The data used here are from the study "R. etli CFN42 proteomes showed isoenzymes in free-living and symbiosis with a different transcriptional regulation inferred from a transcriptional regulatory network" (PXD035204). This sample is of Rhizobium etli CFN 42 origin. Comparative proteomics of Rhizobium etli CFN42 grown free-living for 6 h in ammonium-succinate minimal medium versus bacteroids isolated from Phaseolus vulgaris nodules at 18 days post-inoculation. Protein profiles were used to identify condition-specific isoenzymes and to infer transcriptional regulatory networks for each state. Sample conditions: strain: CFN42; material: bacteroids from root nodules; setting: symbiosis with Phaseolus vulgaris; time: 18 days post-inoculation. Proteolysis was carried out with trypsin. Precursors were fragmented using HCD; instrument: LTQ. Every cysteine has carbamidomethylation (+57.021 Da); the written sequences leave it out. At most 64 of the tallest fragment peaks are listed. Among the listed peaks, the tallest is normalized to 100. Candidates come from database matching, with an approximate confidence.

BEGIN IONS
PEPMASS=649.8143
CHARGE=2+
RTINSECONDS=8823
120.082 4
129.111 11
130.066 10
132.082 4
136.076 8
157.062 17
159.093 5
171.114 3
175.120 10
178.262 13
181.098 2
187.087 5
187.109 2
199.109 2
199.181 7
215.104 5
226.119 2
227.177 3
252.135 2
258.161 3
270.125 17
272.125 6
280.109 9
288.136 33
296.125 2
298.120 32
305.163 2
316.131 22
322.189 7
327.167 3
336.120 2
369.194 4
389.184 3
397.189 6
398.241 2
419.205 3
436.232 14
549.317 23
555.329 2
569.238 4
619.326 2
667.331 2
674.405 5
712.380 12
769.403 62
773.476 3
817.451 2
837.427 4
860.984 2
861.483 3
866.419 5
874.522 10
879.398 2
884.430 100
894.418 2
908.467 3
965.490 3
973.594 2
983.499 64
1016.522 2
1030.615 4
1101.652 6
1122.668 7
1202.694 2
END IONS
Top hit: EWVDGYLNFR
Assignment confidence: high
Calculated monoisotopic mass: 1297.6091 Da
Share of listed intensity explained: 70%
Protein match: NADH-ubiquinone oxidoreductase chain E protein (nuoE1, Q2K9S9)
Protein positions: 344-353
Precursor neutral mass: 1297.614 Da
Residues whose order the peaks leave open: E1-W2
Interpreted peaks: 120.082 [F immonium], 136.076 [Y immonium], 159.093 [W immonium], 175.120 [y1], 187.109 [int. VD-CO], 215.104 [int. VD], 272.125 [int. VDG], 288.136 [a2], 298.120 [b2-H2O], 305.163 [y2-NH3], 316.131 [b2], 322.189 [y2], 336.120 [int. DGY], 397.189 [b3-H2O], 419.205 [y3-NH3], 436.232 [y3], 549.317 [y4], 569.238 [b5-H2O], 712.380 [y5], 769.403 [y6], 866.419 [y7-H2O], 884.430 [y7], 965.490 [y8-H2O], 983.499 [y8]